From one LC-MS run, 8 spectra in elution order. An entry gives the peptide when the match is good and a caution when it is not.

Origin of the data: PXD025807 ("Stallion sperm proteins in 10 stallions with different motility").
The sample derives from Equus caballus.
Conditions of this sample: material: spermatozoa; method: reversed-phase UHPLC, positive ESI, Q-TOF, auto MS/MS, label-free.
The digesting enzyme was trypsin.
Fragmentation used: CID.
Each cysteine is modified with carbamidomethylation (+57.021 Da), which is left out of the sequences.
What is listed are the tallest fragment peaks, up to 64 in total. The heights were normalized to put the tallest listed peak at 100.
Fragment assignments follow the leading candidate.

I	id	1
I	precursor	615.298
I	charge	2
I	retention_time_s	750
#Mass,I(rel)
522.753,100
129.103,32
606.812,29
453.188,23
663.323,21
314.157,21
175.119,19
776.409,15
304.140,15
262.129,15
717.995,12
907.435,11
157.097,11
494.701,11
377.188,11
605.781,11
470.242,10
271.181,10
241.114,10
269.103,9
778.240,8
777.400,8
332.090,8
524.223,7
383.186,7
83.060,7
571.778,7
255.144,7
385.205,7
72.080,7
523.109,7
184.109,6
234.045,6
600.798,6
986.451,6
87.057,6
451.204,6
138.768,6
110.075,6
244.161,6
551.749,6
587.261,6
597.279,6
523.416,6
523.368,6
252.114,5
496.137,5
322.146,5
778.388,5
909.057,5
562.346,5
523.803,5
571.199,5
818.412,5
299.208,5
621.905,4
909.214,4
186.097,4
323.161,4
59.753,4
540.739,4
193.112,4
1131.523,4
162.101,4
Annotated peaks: no assignments
Interpretation: none found

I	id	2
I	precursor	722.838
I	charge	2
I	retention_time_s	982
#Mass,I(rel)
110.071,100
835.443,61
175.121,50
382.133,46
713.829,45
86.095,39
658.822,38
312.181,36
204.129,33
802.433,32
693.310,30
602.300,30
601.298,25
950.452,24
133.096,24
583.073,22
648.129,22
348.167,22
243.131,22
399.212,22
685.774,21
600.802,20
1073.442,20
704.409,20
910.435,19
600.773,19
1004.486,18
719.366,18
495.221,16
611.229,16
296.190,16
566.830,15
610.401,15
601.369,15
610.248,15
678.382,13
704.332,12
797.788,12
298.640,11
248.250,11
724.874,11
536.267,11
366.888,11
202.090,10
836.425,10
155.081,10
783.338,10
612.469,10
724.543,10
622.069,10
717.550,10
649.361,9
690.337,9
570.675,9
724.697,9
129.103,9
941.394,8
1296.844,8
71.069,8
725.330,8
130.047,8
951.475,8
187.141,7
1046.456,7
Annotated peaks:
  86.095 imm L/I
  110.071 imm H
  175.121 y1
  312.181 y2
  382.133 b3
  399.212 y3
  495.221 b4
  536.267 y4
  600.802 y9^2
  601.298 y9^2 13C
  610.248 b5
  649.361 y5
  713.829 parent-H2O^2
  835.443 y6
  950.452 y7
  1046.456 b8
Interpretation: [Acetyl]-SDHIDWLHSHR 99%
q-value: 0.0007

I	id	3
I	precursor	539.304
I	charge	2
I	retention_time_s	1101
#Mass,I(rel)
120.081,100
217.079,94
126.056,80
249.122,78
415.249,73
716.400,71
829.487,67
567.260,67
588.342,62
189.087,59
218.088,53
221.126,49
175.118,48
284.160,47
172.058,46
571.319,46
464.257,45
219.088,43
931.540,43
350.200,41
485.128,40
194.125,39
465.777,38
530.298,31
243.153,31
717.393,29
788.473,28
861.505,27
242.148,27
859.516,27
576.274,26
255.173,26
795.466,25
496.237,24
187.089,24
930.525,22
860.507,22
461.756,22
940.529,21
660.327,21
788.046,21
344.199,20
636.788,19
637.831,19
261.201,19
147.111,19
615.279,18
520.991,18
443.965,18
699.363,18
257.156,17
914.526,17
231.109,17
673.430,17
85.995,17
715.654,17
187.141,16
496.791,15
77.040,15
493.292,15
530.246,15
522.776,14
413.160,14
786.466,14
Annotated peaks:
  120.081 imm F
  175.118 y1
  221.126 a2
  231.109 b2-H2O
  249.122 b2
  257.156 y2-NH3
  344.199 b3-H2O
  415.249 y7^2
  465.777 y8^2
  530.298 parent-H2O^2
  571.319 y5-NH3
  588.342 y5
  699.363 y6-NH3
  716.400 y6
  829.487 y7
  930.525 y8
Interpretation: FTLQNTVVR 99%
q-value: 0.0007

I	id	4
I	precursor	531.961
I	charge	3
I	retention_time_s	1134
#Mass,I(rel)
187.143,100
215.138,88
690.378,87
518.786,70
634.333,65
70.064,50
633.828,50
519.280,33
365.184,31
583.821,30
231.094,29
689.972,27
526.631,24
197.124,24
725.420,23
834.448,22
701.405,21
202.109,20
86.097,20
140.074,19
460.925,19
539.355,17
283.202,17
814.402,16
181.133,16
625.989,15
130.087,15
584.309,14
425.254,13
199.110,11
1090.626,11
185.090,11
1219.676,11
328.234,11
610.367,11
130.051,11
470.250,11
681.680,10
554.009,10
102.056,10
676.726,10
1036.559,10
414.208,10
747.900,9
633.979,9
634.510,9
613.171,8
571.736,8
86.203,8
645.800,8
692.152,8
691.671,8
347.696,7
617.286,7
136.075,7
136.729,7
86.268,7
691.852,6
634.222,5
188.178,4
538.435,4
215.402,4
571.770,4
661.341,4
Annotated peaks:
  70.064 imm P
  86.097 imm L/I
  102.056 imm E
  136.075 imm Y
  187.143 a2
  197.124 b2-H2O
  215.138 b2
  231.094 int TE
  414.208 int HYL
  425.254 y3
  518.786 y8^2
  633.828 y10^2
  634.333 y10^2 13C
  690.378 y11^2
  701.405 y5
  1036.559 y8
Interpretation: TLITEPTHYLIHR 90%
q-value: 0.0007

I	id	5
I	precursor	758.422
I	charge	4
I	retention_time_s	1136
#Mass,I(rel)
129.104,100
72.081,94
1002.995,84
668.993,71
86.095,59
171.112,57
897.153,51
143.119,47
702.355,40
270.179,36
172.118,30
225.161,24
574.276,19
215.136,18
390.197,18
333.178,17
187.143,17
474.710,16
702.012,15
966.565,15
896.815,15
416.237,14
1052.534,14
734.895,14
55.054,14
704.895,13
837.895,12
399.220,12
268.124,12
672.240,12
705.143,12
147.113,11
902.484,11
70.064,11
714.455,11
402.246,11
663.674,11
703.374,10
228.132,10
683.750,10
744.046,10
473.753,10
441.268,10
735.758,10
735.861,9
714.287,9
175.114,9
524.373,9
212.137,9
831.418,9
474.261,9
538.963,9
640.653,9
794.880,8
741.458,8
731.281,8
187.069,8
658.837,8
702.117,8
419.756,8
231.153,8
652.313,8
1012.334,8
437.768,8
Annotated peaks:
  70.064 imm P
  72.081 imm V
  86.095 imm L/I
  147.113 y1
  172.118 b3^2
  187.143 a2
  215.136 b2
  437.768 y8^2
  473.753 b10^2
  896.815 y26^3
Interpretation: TLKPGPGAHSPEKVTVTKPCAPIVTFGIK 60%

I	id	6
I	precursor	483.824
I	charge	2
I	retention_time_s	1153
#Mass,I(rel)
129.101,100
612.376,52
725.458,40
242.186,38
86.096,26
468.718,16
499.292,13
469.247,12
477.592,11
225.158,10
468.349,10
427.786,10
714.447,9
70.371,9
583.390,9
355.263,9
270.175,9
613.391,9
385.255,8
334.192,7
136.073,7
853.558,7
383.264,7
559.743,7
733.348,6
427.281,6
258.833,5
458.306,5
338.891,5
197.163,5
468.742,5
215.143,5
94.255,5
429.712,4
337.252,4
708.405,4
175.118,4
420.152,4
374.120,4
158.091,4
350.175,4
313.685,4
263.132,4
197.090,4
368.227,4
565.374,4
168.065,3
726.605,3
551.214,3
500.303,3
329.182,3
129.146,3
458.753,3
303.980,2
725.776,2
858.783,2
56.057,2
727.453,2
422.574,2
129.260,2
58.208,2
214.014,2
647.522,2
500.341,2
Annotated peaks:
  86.096 imm L/I
  158.091 y1-NH3
  175.118 y1
  225.158 b2-NH3
  242.186 b2
  337.252 b3-H2O
  355.263 b3
  368.227 y3-NH3
  385.255 y3
  427.281 y7^2
  468.349 b4
  499.292 y4
  565.374 b5-NH3
  612.376 y5
  725.458 y6
  853.558 y7
Interpretation: LKLINPLR 99%
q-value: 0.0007

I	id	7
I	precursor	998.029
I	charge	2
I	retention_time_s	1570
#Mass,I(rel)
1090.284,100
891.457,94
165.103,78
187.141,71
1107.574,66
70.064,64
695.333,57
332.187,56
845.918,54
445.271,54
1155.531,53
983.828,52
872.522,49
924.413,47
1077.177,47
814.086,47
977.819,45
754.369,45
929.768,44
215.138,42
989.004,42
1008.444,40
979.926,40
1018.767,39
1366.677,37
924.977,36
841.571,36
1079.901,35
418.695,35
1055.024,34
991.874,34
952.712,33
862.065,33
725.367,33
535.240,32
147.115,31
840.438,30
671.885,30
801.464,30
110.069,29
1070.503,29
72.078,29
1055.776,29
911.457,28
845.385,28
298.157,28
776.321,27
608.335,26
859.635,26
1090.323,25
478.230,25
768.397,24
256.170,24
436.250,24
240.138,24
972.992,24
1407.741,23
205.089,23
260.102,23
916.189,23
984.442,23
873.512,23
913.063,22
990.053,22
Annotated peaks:
  147.115 y1
  187.141 a2
  215.138 b2
  332.187 y3
  445.271 y4
  840.438 y14^2
  872.522 y8
  924.977 b16^2
Interpretation: TITFQQFQEAVKELGQK 90%
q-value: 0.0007

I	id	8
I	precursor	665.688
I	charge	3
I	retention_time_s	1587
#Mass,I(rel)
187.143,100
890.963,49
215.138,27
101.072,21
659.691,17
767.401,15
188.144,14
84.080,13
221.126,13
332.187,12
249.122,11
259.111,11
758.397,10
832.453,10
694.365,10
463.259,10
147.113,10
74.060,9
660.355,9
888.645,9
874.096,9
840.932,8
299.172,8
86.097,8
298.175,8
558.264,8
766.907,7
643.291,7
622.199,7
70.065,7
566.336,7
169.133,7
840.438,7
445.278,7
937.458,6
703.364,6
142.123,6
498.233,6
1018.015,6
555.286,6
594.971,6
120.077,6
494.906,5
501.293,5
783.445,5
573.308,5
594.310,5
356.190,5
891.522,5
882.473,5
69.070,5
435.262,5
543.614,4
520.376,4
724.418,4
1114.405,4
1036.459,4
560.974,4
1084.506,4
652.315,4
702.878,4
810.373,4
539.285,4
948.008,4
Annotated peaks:
  74.060 y1^2
  84.080 imm K-NH3
  86.097 imm L/I
  101.072 imm Q
  147.113 y1
  187.143 a2
  215.138 b2
  221.126 int TF-CO
  249.122 int TF
  298.175 b3-H2O
  299.172 int LGQ
  332.187 y3
  435.262 a4
  445.278 y4
  463.259 b4
  501.293 y9^2
  573.308 b5-H2O
  594.310 y15^3
  659.691 parent-H2O^3
  694.365 y12-NH3^2
  702.878 y12^2
  758.397 y13-NH3^2
  766.907 y13^2
  832.453 b14^2
  840.438 y14^2
  840.932 y14^2 13C
  890.963 y15^2
Interpretation: TITFQQFQEAVKELGQK 99%
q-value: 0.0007